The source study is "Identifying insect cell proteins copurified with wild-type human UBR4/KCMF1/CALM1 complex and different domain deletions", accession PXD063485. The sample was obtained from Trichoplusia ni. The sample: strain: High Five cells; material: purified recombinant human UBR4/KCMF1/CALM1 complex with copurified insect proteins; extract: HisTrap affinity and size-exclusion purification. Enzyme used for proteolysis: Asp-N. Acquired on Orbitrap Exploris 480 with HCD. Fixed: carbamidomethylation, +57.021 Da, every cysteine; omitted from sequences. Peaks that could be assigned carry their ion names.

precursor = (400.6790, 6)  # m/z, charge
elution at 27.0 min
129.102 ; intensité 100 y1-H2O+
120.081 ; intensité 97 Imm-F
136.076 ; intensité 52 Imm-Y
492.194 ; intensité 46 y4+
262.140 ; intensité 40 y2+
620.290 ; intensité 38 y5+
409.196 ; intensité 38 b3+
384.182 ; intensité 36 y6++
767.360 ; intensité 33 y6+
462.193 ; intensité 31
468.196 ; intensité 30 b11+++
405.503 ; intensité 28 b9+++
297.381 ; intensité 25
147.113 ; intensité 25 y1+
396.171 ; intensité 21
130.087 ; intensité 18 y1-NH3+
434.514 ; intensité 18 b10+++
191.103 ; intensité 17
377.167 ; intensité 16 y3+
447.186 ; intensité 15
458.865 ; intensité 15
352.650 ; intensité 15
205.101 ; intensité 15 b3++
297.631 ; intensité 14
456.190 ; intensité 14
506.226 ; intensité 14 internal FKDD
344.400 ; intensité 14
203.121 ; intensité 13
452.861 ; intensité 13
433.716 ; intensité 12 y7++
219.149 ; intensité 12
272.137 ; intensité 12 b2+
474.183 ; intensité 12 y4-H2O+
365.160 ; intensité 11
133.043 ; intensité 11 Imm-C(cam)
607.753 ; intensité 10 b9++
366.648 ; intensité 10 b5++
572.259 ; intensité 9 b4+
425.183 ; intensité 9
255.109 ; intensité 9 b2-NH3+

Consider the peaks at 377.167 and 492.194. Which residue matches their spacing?
The gap comes to 115.027. The residue that fits is aspartate (D), residue mass 115.027.

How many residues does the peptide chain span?
19 residues long.

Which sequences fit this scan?
DRHYCGKCHSTMVFKDDDK - very strong

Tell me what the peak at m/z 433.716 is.
The ion observed at m/z 433.716 is y7++. It represents the last 7 residues (VFKDDDK), charge 2+.

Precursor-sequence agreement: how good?
The theoretical value, m/z 400.6782, yields a relative error of +2.1 ppm.